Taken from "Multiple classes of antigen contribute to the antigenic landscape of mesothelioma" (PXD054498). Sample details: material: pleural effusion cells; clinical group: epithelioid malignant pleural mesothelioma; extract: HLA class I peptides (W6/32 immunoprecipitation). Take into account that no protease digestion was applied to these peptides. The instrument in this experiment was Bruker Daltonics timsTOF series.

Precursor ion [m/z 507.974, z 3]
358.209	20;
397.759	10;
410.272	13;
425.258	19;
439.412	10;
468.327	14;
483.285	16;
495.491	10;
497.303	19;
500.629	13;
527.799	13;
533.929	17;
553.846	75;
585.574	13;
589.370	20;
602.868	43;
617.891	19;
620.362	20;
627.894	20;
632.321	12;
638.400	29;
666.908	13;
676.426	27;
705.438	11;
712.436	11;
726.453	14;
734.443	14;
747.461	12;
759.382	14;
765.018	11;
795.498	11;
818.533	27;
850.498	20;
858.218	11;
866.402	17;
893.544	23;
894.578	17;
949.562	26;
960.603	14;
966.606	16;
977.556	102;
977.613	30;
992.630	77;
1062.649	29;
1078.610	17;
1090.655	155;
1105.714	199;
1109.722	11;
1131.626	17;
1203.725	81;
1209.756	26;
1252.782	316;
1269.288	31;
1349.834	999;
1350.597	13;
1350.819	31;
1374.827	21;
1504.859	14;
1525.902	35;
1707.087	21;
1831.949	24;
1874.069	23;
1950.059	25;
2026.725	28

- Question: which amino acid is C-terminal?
  K, lysine.

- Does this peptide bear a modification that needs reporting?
  Negative.

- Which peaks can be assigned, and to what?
  y5 (638.400); y8 (992.630); y9 (1105.714); y10 (1252.782); y11 (1349.834); y11-NH3++ (666.908); b10-H2O (1131.626); int(PFL) (358.209); int(LVVR) (468.327); int(PFLVVR) (712.436); y11 isotope (1350.819)

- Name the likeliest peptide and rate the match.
  ATPFLVVRHQLLK (99%)

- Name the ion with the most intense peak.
  The peak at m/z 1349.834 belongs to y11, i.e. the last 11 residues (PFLVVRHQLLK), charge 1+.

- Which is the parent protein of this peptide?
  Cytochrome c oxidase subunit 7C, mitochondrial (COX7C, P15954), residues 50 to 62.

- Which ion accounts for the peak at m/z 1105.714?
  What appears at m/z 1105.714 is y9, namely the last 9 residues (LVVRHQLLK), charge 1+.